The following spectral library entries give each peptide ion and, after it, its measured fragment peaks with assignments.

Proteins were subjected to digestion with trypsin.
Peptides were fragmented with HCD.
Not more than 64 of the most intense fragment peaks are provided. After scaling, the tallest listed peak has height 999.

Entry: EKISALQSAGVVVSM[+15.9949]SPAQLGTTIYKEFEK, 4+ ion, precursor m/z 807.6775
101.072   129 immonium Q | 129.103   590 y1-H2O | 147.113   141 y1
154.050   117 | 171.149   278 internal-VV-CO | 199.144   186 internal-VV
216.098   195 internal-QS | 235.075   403 internal-SM[+15.9949] | 238.119   133
240.135   336 b2-H2O | 242.150   165 internal-LQ | 256.166   187 internal-GVV
258.109   122 | 258.145   208 b2 | 276.155   177 y2
297.156   464 internal-PAQ | 303.656   110 | 304.096   109 internal-SM[+15.9949]S-H2O
315.167   127 internal-SAGV | 322.107   232 internal-SM[+15.9949]S | 371.229   133 b3
384.188   165 internal-SPAQ | 410.240   148 internal-PAQL | 414.235   117
423.224   250 y3 | 511.289   197 b5-H2O | 528.807   204
542.293   121 y14^3+ | 552.266   265 y4 | 624.373   172 b6-H2O
642.384   173 b6 | 680.361   268 y5 | 720.378   119 y12-NH3^2+
728.886   141 y12^2+ | 752.430   122 b7-H2O | 770.442   176 b7
812.933   999 y14^2+ | 820.477   119 | 843.425   414 y6
847.946   140 | 856.449   701 y15^2+ | 928.511   119 b9
929.966   235 y16^2+ | 941.485   146 b19-H2O^2+ | 956.511   190 y7
967.522   122 b10-H2O | 973.483   630 y17^2+ | 985.531   514 b10
991.014   126 y18-CH4SO^2+ | 1014.509   111 y18-NH3^2+ | 1023.020   374 y18^2+
1040.554   138 y19-CH4SO^2+ | 1057.553   211 y8 | 1066.588   222 b11-H2O
1072.553   183 y19^2+ | 1084.602   638 b11 | 1151.094   121
1158.598   137 y9 | 1183.669   274 b12 | 1215.627   930 y10
1328.708   449 y11 | 1456.770   116 y12 | 1527.799   115 y13
1624.865   248 y14
Match confidence: 99%

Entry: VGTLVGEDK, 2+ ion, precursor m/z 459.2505
110.072   165 | 120.081   60 | 128.135   37
129.103   687 a2 | 130.087   245 y1-NH3 | 131.138   38
136.076   63 | 143.118   75 | 147.113   461 y1
157.097   322 b2 | 158.093   65 | 159.076   83 internal-GT
159.113   172 | 169.133   126 | 173.092   35
173.129   64 | 175.119   348 | 185.165   101 internal-LV-CO
187.108   60 | 187.144   257 internal-TL-CO | 197.129   113 internal-TL-H2O
201.087   193 | 201.124   104 | 212.139   74
213.123   62 | 213.160   78 internal-LV | 215.030   87
215.043   270 | 215.140   132 internal-TL | 226.119   78
226.155   140 | 229.130   75 | 230.171   36
240.134   182 b3-H2O | 242.186   64 | 244.129   70 y2-H2O
244.166   37 | 254.150   276 internal-GTL-H2O | 258.145   290 b3
260.197   454 | 262.140   568 y2 | 272.160   87 internal-GTL
302.098   65 internal-GED | 325.224   197 | 338.184   54
343.210   35 | 343.234   79 a4 | 344.212   103
353.219   94 b4-H2O | 371.228   112 b4 | 373.171   91 y3-H2O
391.183   79 y3 | 400.712   200 y8-H2O^2+ | 401.168   132 internal-VGED
448.204   882 y4 | 539.282   62 | 547.273   999 y5
560.315   78 | 633.270   68 | 660.356   365 y6
730.423   137 | 761.404   227 y7 | 800.414   318 y8-H2O
818.426   712 y8
Match confidence: 99%

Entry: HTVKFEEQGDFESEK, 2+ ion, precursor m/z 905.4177
110.072   309 immonium H | 119.937   55 | 120.081   83 immonium F
129.102   255 y1-H2O | 147.113   88 y1 | 166.097   70
195.088   99 | 216.333   999 | 239.114   492 b2
338.182   59 b3 | 363.186   70 y3 | 443.178   63
639.296   67 y5 | 655.258   82 | 811.350   70 y7
842.380   68 | 1344.575   104 y11 | 1474.634   66
Match confidence: 99%